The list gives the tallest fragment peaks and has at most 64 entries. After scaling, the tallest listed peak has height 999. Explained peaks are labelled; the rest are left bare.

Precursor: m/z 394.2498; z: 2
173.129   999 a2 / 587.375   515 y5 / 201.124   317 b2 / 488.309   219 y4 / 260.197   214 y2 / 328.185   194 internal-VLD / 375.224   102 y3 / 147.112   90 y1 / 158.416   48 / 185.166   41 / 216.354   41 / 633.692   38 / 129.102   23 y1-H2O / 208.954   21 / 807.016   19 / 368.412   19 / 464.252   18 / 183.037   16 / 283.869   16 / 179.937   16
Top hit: SLVLDIK (prob. 99%)
Modified residues: none; Protein match: Thymidylate kinase (tmk, Q8X8H6); Measured neutral mass: 786.485 Da

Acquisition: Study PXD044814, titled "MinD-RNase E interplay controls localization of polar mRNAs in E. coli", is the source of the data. Sampled organism(s): Escherichia coli. Enzyme: trypsin. The peptides were measured on Q Exactive Plus. Multiply charged fragments may be listed at their singly charged m/z, since the data were charge-deconvoluted.